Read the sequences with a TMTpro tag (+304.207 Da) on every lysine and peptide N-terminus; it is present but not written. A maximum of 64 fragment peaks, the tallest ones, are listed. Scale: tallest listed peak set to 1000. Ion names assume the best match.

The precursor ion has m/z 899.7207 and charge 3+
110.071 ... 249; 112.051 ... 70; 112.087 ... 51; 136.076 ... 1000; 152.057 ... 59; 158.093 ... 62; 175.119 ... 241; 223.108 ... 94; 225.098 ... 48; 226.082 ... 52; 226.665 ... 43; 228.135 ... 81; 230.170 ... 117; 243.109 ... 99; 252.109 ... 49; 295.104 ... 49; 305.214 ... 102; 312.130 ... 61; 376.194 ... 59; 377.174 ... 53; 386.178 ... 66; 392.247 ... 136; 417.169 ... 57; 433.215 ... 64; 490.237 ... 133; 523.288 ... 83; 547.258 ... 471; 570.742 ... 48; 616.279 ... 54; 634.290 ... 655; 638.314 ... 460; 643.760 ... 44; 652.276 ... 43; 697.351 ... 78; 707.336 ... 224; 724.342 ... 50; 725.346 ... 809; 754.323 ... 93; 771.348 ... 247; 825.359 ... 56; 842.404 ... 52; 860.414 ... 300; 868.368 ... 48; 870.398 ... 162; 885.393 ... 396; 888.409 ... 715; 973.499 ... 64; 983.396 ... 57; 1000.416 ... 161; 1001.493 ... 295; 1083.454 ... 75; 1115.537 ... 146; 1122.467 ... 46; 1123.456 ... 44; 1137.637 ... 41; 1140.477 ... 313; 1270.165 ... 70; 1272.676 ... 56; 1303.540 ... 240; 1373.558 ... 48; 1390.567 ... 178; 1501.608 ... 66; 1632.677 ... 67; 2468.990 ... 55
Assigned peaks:
y1 +R	175.119
y4 +GGS	376.194
y5 +G	433.215
y6 +G	490.237
y7 +G	547.258
y8 +S	634.290
y9 +H	771.348
y9^2	386.178
y10 +N	885.393
y11 +D	1000.416
b1 +S	392.247
b2 +M	523.288
b3 +D	638.314
b4 +S	725.346
b5 +Y	888.409
b6 +L	1001.493
b7 +N	1115.537
y1-NH3	158.093
y8-H2O	616.279
y9-NH3	754.323
y9-H2O^2	377.174
y10-NH3	868.368
y11-NH3	983.396
y12-CH4SO	1083.454
y13-CH4SO	1140.477
y14-CH4SO	1303.540
y15-CH4SO	1390.567
y17-CH4SO	1632.677
b4-H2O	707.336
b5-H2O	870.398
a4	697.351
a5	860.414
a6	973.499
internal-HS	225.098
internal-LN	228.135
internal-NQ	243.109
internal-NH	252.109
imm H	110.071
imm R-NH3	112.087
imm Y	136.076
tag ion	305.214
Possible identities:
* SMDSYLNQSYGM(+15.99)DNHSGGGGGSR (confidence 99%)
Monoisotopic mass: 2696.1516 Da
Backbone bonds with an ion: 16 of 22
Protein: DBIRD complex subunit ZNF326 (ZNF326, Q5BKZ1)
Residues: 48-70
Residues whose order the peaks leave open: Q8-M12, G20-S22

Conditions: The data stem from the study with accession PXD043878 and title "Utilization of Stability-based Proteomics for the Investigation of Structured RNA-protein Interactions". Origin (species): Homo sapiens. Recorded for this sample: strain: LNCaP; material: nuclear lysate. Digestion: trypsin. Mass spectrometer: Orbitrap Exploris 480. Fragmentation method: HCD.